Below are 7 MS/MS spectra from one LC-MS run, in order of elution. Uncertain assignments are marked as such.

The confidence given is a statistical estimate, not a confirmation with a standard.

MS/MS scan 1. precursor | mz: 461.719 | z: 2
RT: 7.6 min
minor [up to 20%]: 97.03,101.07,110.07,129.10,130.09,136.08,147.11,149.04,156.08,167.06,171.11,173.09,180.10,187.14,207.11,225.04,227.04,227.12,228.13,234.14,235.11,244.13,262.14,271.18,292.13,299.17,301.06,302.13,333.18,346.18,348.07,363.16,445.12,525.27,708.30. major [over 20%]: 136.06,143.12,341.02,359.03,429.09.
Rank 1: TLSDQAC[Carbamidomethyl]K
Confidence: high
Next best: -
Peak identities:
101.07 imm(Q)
129.10 y1-H2O
130.09 y1-NH3
147.11 y1
187.14 a2
302.13 y5-H2O²⁺
708.30 y6

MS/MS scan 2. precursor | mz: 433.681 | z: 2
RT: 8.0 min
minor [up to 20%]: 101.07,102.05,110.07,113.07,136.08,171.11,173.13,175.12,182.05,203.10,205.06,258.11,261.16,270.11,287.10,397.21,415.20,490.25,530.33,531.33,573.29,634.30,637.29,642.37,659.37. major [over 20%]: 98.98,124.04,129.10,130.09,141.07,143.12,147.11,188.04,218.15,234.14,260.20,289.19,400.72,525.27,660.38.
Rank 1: DNM[Oxidation]DDLK
Confidence: high
Next best: -
Peak identities:
129.10 y1-H2O
130.09 y1-NH3
147.11 y1
260.20 y2
490.25 y4
573.29 y5-CH4SO
637.29 y5

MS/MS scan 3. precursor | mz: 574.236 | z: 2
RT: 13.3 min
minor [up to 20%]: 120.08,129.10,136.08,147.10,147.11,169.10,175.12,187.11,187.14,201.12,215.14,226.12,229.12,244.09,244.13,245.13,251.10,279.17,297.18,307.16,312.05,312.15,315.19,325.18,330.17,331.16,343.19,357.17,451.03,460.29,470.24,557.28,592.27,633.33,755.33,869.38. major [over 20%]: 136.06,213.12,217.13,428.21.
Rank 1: DYNYSSDAGR
Confidence: high
Next best: -
Peak identities:
136.08 imm(Y)
175.12 y1
251.10 a2
592.27 y6
755.33 y7
869.38 y8

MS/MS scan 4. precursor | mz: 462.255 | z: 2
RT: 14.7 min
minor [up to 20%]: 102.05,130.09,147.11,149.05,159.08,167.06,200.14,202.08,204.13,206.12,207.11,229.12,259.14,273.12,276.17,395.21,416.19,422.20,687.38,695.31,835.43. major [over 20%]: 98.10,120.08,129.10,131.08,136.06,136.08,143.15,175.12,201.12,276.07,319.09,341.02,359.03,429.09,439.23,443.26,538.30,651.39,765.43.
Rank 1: ASNLVYTR
Confidence: high
Next best: -
Peak identities:
131.08 a2
136.08 imm(Y)
159.08 b2
175.12 y1
259.14 y2-NH3
273.12 b3
276.17 y2
422.20 y3-NH3
439.23 y3
538.30 y4
651.39 y5
765.43 y6
835.43 y7-NH3

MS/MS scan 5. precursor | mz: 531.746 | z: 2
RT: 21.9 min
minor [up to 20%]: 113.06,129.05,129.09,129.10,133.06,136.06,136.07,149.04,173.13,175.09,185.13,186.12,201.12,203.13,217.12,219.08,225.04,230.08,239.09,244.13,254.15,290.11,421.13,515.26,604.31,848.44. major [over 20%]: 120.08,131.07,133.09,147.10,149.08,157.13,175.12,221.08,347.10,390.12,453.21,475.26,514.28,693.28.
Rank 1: [Gln->pyro-Glu]-QAEFESNVR
Confidence: high
Next best: -
Peak identities:
120.08 imm(F)
175.12 y1
475.26 y4
604.31 y5

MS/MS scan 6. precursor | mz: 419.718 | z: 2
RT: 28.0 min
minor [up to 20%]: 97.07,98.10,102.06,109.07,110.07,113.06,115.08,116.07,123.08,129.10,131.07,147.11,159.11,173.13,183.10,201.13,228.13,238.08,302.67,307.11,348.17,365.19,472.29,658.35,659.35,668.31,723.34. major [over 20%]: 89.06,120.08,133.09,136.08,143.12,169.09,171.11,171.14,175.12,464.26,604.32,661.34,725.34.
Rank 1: LGSMM[Oxidation]RK
Confidence: very low
Next best: LGSM[Oxidation]MRK - very low
The site of the modification is ambiguous.
Peak identities, taking the likeliest candidate:
129.10 y1-H2O
143.12 a2
147.11 y1
171.11 b2
604.32 y5-CH4SO
661.34 y6-CH4SO
668.31 y5
725.34 y6

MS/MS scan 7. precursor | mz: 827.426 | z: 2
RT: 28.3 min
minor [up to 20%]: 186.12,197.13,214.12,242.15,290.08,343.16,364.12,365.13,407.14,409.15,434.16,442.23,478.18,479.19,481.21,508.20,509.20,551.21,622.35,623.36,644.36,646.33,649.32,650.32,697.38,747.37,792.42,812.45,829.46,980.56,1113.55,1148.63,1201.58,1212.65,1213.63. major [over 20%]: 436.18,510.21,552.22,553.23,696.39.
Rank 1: NVEVVSSFASSSTLAR
Confidence: high
Next best: -
Peak identities:
186.12 a2
214.12 b2
343.16 b3
442.23 b4
792.42 y8
1113.55 y11

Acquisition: The digestion used trypsin. Acquisition details: instrument Orbitrap Exploris 240, fragmentation HCD.